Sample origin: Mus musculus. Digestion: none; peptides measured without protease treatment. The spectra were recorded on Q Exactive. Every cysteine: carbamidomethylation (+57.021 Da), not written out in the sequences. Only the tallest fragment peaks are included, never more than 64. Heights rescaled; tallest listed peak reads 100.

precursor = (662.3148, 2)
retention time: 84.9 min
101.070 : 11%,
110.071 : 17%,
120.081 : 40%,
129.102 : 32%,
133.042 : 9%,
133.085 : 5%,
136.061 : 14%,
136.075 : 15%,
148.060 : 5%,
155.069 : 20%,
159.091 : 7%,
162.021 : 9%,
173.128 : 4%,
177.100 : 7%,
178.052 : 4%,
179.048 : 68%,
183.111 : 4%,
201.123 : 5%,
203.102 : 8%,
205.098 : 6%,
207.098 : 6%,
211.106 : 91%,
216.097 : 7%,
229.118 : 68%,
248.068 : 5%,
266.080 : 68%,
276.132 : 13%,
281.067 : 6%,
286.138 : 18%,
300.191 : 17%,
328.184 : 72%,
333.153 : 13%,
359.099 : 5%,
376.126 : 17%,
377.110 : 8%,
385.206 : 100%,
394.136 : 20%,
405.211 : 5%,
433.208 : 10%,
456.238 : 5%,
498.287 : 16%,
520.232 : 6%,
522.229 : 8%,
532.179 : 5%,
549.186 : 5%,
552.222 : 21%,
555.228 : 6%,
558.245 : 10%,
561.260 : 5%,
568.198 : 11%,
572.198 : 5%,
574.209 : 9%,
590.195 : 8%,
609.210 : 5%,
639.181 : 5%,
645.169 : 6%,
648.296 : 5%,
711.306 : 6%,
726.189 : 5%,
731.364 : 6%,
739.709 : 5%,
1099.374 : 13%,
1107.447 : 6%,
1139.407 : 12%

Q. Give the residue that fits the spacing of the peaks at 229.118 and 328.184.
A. The gap equals 99.066 and corresponds to valine (V), which has a residue mass of 99.068.

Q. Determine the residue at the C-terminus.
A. C, that is, cysteine.

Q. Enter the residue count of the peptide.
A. It contains 12 residues.

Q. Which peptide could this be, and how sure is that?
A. [Acetyl]-SVVGIDLGFQSC - 0.99

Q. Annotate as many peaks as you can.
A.
* 101.070 = imm. Q
* 120.081 = imm. F
* 133.042 = imm. C(cam)
* 179.048 = y1
* 201.123 = a2
* 211.106 = b2-H2O
* 216.097 = internal QS
* 229.118 = b2
* 248.068 = y2-H2O
* 266.080 = y2
* 276.132 = internal FQ
* 286.138 = internal GID
* 300.191 = a3
* 328.184 = b3
* 333.153 = internal GFQ
* 376.126 = y3-H2O
* 377.110 = y3-NH3
* 385.206 = b4
* 394.136 = y3
* 433.208 = internal DLGF
* 498.287 = b5
* 711.306 = y6

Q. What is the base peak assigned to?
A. m/z 385.206 is labelled b4, which refers to the first 4 residues (SVVG), charge 1+.

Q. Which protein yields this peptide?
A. Heat shock 70 kDa protein 4 (Hspa4, Q61316), residues 2 to 13.